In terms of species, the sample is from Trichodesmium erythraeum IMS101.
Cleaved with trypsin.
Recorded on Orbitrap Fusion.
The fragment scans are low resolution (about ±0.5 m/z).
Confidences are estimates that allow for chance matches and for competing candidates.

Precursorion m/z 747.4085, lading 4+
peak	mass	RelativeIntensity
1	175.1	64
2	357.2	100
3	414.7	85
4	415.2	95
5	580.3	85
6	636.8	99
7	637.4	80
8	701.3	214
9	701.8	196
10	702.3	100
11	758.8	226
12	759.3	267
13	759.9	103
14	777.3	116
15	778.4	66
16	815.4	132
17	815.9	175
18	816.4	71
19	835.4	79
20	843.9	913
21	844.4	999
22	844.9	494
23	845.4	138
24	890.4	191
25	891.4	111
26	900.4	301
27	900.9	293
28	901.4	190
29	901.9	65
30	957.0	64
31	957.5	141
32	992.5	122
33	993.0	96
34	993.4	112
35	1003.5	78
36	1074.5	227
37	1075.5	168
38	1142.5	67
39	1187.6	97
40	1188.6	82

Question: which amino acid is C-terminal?
Arginine (R)

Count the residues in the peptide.
Length: 26 residues.

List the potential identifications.
YKELQDIIAILGLDELSEDDRLVVAR [confident]

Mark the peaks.
175.1 y1; 357.2 y6^2; 414.7 y7^2; 580.3 y10^2; 636.8 y11^2; 701.3 y12^2; 758.8 y13^2; 777.3 b6; 778.4 b6 isotope; 815.9 y14^2; 844.4 y15^2; 890.4 b7; 891.4 b7 isotope; 900.4 y16^2; 957.5 y17^2; 992.5 y18^2; 1003.5 b8; 1074.5 b9; 1075.5 b9 isotope; 1142.5 y10-17; 1187.6 b10; 1188.6 b10 isotope

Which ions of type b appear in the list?
b6, b7, b8, b9 and b10.

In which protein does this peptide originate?
ATP synthase subunit beta (atpD, Q10Z38), residues 388 to 413.

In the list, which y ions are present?
y1, y6, y7, y10, y11, y12, y13, y14, y15, y16, y17 and y18.